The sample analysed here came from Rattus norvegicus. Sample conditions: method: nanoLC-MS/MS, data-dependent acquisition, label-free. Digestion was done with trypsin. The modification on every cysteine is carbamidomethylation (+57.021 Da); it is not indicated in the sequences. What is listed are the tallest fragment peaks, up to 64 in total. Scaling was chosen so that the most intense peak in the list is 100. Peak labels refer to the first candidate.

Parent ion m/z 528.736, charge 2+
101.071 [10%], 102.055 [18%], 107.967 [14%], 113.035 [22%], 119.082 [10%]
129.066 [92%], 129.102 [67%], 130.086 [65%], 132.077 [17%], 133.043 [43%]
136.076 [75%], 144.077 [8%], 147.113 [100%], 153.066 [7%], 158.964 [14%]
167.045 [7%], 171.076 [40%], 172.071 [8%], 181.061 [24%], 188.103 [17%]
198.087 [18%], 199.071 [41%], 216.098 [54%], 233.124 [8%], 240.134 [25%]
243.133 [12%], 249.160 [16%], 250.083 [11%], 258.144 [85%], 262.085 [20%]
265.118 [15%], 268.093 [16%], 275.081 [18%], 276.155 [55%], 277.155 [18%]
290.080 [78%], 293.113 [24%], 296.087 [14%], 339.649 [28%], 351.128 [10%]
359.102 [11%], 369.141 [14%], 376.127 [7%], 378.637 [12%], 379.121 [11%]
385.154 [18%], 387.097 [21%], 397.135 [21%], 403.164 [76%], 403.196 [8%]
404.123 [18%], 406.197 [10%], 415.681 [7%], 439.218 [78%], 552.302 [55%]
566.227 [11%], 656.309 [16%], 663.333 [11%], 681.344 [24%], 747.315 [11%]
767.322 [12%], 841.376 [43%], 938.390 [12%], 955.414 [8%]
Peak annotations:
mz,ion
147.113,y1
276.155,y2
439.218,y3
552.302,y4
681.344,y5
841.376,y6
955.414,y7
216.098,b2
376.127,b3
129.102,y1-H2O
130.086,y1-NH3
258.144,y2-H2O
663.333,y5-H2O
938.390,y7-NH3
198.087,b2-H2O
199.071,b2-NH3
359.102,b3-NH3
188.103,a2
243.133,internal EL
249.160,internal LY-CO
262.085,internal CE-CO
265.118,internal YE-CO
275.081,internal NC
277.155,internal LY
290.080,internal CE
293.113,internal YE
385.154,internal CEL-H2O
403.164,internal CEL
404.123,internal NCE
406.197,internal ELY
566.227,internal CELY
102.055,E immonium
133.043,C(cam) immonium
136.076,Y immonium
Proposed sequence: TNCELYEK [99%]
Modified residues: only the fixed ones
Molecular formula: C44H69N11O17S
Calculated mass: 1055.4594 Da
Share of listed intensity explained: 70%
Cleavages seen: 7 of 7
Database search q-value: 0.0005
Protein: Albumin (Alb, P02770)
Protein positions: 414-421
Organism: Rattus norvegicus
Neutral mass: 1055.457 Da
Order taken from the database: none